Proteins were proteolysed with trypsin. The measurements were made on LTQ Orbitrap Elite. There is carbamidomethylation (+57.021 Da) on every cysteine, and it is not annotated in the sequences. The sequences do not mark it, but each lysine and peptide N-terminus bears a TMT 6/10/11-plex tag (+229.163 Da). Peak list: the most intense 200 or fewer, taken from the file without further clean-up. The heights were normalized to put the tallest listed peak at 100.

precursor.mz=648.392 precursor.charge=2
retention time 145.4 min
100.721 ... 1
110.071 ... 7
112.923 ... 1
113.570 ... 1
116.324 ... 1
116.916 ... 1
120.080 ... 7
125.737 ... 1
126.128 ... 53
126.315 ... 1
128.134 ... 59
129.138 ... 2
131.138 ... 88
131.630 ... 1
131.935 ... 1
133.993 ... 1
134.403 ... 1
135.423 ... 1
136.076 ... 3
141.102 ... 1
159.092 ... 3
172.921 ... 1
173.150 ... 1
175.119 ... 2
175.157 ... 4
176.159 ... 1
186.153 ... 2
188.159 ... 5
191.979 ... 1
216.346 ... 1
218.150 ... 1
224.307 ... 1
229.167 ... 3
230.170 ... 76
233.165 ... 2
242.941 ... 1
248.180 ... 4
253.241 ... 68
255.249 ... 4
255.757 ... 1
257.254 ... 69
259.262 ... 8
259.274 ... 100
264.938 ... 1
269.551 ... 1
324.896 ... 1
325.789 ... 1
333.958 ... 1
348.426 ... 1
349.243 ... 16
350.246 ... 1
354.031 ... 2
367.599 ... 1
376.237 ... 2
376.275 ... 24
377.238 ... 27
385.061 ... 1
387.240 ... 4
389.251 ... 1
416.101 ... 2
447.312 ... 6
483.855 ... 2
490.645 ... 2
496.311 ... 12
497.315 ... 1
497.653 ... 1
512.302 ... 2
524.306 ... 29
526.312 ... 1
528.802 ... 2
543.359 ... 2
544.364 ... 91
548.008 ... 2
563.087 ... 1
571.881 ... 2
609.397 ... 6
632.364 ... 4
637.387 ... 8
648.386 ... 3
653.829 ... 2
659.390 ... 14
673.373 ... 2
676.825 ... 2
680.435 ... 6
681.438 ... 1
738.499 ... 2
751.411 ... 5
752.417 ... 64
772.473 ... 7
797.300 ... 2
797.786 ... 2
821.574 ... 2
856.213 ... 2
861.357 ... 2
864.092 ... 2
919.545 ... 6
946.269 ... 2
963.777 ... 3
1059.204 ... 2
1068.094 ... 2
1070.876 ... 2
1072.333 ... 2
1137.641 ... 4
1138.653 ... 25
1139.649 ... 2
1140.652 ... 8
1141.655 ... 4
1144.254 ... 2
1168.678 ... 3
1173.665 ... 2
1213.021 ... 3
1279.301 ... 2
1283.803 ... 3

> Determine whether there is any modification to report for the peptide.
Nope.

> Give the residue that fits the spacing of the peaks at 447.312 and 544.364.
That is a gap of 97.052, so it matches proline (P) (residue mass 97.053).

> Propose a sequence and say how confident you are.
- FFIDPAK (prob. 0.99)

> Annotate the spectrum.
120.080: immonium F | 126.128: tag reporter | 128.134: tag reporter | 129.138: tag reporter | 131.138: tag reporter | 230.170: cleaved tag | 349.243: a_1 | 350.246: a_1 M+1 | 376.275: y_1 | 377.238: b_1 | 447.312: y_2 | 496.311: a_2 | 497.315: a_2 M+1 | 524.306: b_2 | 544.364: y_3 | 609.397: a_3 | 637.387: b_3 | 648.386: precursor++ | 659.390: y_4 | 752.417: b_4 | 772.473: y_5 | 919.545: y_6